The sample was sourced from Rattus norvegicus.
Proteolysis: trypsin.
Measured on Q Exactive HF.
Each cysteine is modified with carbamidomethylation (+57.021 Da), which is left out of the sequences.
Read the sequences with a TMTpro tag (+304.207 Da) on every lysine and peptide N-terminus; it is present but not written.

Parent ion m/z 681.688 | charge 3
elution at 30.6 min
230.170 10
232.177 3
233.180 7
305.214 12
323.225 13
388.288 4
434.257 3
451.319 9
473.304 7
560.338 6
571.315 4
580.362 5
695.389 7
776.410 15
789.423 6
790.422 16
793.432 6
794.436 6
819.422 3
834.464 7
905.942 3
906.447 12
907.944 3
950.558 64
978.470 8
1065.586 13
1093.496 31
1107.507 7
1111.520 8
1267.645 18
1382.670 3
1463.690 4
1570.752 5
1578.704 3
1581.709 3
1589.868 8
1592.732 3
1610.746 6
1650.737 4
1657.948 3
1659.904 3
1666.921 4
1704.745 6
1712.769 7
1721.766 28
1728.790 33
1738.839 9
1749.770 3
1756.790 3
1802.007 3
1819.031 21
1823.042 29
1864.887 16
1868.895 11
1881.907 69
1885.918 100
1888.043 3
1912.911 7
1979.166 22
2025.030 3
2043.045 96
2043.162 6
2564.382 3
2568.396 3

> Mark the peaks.
| m/z | ion |
|---|---|
| 305.214 | cleaved tag |
| 451.319 | y1 |
| 473.304 | b2 |
| 560.338 | b3 |
| 580.362 | y2 |
| 695.389 | y3 |
| 776.410 | b5 |
| 834.464 | y4-NH3 |
| 950.558 | y5 |
| 978.470 | b7 |
| 1065.586 | y6 |
| 1093.496 | b8 |
| 1267.645 | y8 |
| 1382.670 | y9 |
| 1463.690 | b11 |
| 1570.752 | y11 |
| 1592.732 | b12 |
| 2043.045 | precursor |

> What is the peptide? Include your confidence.
PASTDSDDVRDEK
Confidence in the match: very high, 99%